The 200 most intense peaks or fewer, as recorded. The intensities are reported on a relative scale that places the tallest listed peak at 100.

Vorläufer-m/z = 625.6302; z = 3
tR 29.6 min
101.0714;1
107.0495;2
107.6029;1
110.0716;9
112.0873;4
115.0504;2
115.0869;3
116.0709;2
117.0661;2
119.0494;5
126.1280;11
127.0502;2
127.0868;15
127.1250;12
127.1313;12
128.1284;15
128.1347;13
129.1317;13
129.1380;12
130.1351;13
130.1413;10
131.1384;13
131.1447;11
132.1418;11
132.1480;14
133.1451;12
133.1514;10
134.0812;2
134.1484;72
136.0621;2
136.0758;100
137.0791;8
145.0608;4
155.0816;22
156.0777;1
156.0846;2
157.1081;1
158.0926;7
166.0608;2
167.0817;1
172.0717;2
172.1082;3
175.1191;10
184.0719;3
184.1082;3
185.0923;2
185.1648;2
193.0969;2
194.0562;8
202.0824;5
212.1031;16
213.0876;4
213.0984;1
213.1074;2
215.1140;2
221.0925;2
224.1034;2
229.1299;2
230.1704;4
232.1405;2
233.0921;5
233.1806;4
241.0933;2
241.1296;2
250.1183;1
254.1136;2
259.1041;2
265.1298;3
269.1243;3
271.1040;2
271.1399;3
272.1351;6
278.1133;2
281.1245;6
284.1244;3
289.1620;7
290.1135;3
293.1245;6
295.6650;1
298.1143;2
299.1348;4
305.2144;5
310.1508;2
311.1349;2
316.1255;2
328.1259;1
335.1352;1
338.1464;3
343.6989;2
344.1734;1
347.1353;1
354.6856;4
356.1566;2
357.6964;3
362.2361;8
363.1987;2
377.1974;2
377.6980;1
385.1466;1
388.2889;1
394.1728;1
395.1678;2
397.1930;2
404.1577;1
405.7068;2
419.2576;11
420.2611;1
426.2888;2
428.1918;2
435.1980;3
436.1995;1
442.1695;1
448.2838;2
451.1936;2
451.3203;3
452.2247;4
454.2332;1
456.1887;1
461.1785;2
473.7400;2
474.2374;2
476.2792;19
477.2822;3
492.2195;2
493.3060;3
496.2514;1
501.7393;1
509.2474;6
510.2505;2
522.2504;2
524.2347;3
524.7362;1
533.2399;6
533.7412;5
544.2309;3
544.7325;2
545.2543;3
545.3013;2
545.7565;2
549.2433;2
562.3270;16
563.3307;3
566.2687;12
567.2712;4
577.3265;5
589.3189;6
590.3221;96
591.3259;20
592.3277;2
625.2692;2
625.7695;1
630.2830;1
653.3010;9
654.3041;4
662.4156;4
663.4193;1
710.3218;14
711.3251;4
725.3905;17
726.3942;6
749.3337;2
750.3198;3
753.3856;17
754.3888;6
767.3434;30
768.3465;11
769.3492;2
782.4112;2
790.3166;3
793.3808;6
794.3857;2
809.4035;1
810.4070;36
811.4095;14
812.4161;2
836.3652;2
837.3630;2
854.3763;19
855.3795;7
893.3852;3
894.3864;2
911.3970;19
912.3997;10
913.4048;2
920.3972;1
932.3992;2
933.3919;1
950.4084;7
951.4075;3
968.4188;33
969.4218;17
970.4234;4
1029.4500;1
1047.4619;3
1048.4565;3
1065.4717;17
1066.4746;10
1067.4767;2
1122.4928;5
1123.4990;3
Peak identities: 112.0873 -> imm. R-NH3; 115.0504 -> GG internal; 117.0661 -> GS-CO internal; 126.1280 -> reporter; 127.0502 -> GS-H2O internal; 127.0868 -> GP-CO internal; 127.1250 -> reporter; 127.1313 -> reporter; 128.1284 -> reporter; 128.1347 -> reporter; 129.1317 -> reporter; 129.1380 -> reporter; 130.1351 -> reporter; 130.1413 -> reporter; 131.1384 -> reporter; 131.1447 -> reporter; 132.1418 -> reporter; 132.1480 -> reporter; 133.1451 -> reporter; 133.1514 -> reporter; 134.1484 -> reporter; 136.0758 -> imm. Y; 137.0791 -> imm. Y 13C; 145.0608 -> GS internal; 155.0816 -> GP internal; 156.0846 -> GP internal 13C; 157.1081 -> y(1)-H2O; 158.0926 -> y(1)-NH3; 172.0717 -> GN internal; 175.1191 -> y(1); 184.0719 -> GGS-H2O internal; 193.0969 -> YG-CO internal; 202.0824 -> GGS internal; 212.1031 -> GPG internal; 213.1074 -> GPG internal 13C; 215.1140 -> y(2)-NH3; 221.0925 -> YG internal; 232.1405 -> y(2); 250.1183 -> NY-CO internal; 259.1041 -> GGSG internal; 269.1243 -> GPGG internal; 272.1351 -> y(3)-NH3; 278.1133 -> NY internal; 289.1620 -> y(3); 299.1348 -> PGGS internal; 305.2144 -> tag ion; 335.1352 -> GNY internal; 356.1566 -> PGGSG internal; 362.2361 -> b(1); 419.2576 -> b(2); 420.2611 -> b(2) 13C; 435.1980 -> y(4)-NH3; 436.1995 -> y(4)-NH3 13C; 448.2838 -> a(3); 452.2247 -> y(4); 476.2792 -> b(3); 477.2822 -> b(3) 13C; 492.2195 -> y(5)-NH3; 509.2474 -> y(5); 510.2505 -> y(5) 13C; 524.2347 -> y(13)-H2O^2+; 524.7362 -> y(13)-H2O^2+ 13C; 533.2399 -> y(13)^2+; 533.7412 -> y(13)^2+ 13C; 549.2433 -> y(6)-NH3; 562.3270 -> a(4); 563.3307 -> a(4) 13C; 566.2687 -> y(6); 567.2712 -> y(6) 13C; 590.3221 -> b(4); 591.3259 -> b(4) 13C; 592.3277 -> b(4) 13C2; 653.3010 -> y(7); 654.3041 -> y(7) 13C; 710.3218 -> y(8); 711.3251 -> y(8) 13C; 725.3905 -> a(5); 726.3942 -> a(5) 13C; 749.3337 -> y(9)-H2O; 750.3198 -> y(9)-NH3; 753.3856 -> b(5); 754.3888 -> b(5) 13C; 767.3434 -> y(9); 768.3465 -> y(9) 13C; 769.3492 -> y(9) 13C2; 782.4112 -> a(6); 793.3808 -> b(6)-NH3; 794.3857 -> b(6)-NH3 13C; 810.4070 -> b(6); 811.4095 -> b(6) 13C; 812.4161 -> b(6) 13C2; 836.3652 -> y(10)-H2O; 837.3630 -> y(10)-H2O 13C; 854.3763 -> y(10); 855.3795 -> y(10) 13C; 893.3852 -> y(11)-H2O; 894.3864 -> y(11)-H2O 13C; 911.3970 -> y(11); 912.3997 -> y(11) 13C; 913.4048 -> y(11) 13C2; 950.4084 -> y(12)-H2O; 951.4075 -> y(12)-H2O 13C; 968.4188 -> y(12); 969.4218 -> y(12) 13C; 970.4234 -> y(12) 13C2; 1047.4619 -> y(13)-H2O; 1048.4565 -> y(13)-H2O 13C; 1065.4717 -> y(13); 1066.4746 -> y(13) 13C; 1067.4767 -> y(13) 13C2; 1122.4928 -> y(14); 1123.4990 -> y(14) 13C
Rank 1: [TMTpro]-GGGNYGPGGSGGSGGYGGR (confidence 99%)
PTMs: a TMTpro tag on the N-terminus; Molecular formula: C71[13C]7H116N24[15N]2O28; Error: +3.2 ppm; Matched intensity: 84%; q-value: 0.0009; Neutral mass: 1873.869 Da; Peptide ends: one end was not made by the enzyme; Order not shown by the fragments: none

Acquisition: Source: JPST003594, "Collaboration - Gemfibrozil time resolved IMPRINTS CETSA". Sample species: Homo sapiens. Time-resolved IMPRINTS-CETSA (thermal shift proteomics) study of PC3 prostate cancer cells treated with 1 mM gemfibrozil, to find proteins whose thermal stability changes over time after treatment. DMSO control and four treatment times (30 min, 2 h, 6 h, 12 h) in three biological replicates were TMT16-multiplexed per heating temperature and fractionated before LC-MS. Sample details: strain: PC3; fraction: 5. The protein sample was treated with trypsin for digestion. The measurements used Q Exactive as the mass spectrometer and HCD for fragmentation.